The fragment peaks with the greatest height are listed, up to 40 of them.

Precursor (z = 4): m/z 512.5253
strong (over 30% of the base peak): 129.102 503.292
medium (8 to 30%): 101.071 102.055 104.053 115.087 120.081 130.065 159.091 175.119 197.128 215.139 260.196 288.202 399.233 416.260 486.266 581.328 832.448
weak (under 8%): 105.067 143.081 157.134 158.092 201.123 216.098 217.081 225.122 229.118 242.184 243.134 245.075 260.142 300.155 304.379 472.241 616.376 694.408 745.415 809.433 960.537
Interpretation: ELLKDLDEMKSELSQLR (confident)
PTMs: none | Chemical formula: C87H151N23O31S
Fragment matches:
101.071 imm. Q
102.055 a1
104.053 imm. M
158.092 y1-NH3
175.119 y1
201.123 internal-LS
215.139 a2
216.098 internal-SQ
217.081 internal-SE
225.122 b2-H2O
229.118 internal-DL
242.184 internal-LK
243.134 b2
245.075 internal-DE
260.142 internal-MK
288.202 y2
399.233 y3-NH3
416.260 y3
472.241 internal-KDLD
486.266 y4-NH3
503.292 y4
581.328 b5-H2O
616.376 y5
694.408 b6-H2O
745.415 y6
809.433 b7-H2O
832.448 y7
960.537 y8

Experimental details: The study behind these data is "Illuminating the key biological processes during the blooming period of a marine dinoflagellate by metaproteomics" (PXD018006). Taxon: Prorocentrum donghaiense. The sample: material: cells (field phytoplankton); setting: coastal sea, dinoflagellate bloom area; extract: tryptic peptides, high-pH reversed-phase fraction. Proteolysis was carried out with trypsin. Instrument: Q Exactive HF, HCD.